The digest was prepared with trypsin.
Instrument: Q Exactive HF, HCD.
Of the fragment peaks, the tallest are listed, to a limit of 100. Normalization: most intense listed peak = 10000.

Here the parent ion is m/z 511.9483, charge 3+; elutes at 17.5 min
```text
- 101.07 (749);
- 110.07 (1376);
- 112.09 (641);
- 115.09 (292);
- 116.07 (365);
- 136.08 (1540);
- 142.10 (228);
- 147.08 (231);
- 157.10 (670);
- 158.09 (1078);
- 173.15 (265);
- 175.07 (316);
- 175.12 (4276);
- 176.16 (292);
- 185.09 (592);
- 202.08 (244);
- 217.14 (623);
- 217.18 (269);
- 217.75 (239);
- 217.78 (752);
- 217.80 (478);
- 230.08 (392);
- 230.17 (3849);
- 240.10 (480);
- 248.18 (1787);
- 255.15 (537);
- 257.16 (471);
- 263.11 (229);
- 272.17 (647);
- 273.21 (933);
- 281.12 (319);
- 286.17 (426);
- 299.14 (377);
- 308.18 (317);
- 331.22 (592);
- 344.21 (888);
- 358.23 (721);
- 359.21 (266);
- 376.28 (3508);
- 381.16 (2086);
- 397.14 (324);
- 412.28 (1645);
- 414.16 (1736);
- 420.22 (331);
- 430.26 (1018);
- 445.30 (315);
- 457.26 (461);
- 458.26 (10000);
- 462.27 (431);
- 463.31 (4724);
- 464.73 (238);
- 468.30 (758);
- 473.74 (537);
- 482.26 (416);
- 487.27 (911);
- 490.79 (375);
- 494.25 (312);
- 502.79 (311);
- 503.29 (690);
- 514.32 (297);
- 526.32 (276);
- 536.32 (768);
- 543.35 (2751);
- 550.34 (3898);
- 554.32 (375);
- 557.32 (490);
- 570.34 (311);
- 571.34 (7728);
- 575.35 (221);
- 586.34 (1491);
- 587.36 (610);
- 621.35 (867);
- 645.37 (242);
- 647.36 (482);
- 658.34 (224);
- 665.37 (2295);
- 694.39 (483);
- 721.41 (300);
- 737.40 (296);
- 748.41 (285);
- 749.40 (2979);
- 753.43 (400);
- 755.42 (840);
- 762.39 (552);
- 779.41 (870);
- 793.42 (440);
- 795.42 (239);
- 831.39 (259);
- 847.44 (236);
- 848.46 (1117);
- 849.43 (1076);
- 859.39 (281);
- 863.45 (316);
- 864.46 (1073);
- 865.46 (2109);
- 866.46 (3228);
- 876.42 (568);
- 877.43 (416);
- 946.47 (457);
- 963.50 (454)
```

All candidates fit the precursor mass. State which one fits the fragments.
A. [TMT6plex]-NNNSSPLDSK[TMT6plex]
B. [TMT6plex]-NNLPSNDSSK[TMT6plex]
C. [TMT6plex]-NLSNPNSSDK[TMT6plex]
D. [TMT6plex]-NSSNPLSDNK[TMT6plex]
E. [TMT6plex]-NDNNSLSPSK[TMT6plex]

It is B, [TMT6plex]-NNLPSNDSSK[TMT6plex]. A count of matched b and y ions gives 4 for A, 11 for B, 5 for C, 2 for D and 3 for E.

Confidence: 99%
Fragment annotation: internal-SS-CO at 147.08 | internal-PS-CO at 157.10 | internal-SS at 175.07 | internal-PS at 185.09 | internal-SN at 202.08 | internal-ND at 230.08 | whole tag at 230.17 | internal-PSN-H2O at 281.12 | internal-PSN at 299.14 | b1 at 344.21 | y1 at 376.28 | internal-PSND at 414.16 | a2 at 430.26 | y2-H2O at 445.30 | b2 at 458.26 | y2 at 463.31 | y7-NH3++ at 473.74 | y7++ at 482.26 | a3 at 543.35 | y3 at 550.34 | b3-NH3 at 554.32 | b3 at 571.34 | y4-H2O at 647.36 | y4 at 665.37 | b5 at 755.42 | y5-NH3 at 762.39 | y5 at 779.41 | y7-NH3 at 946.47 | y7 at 963.50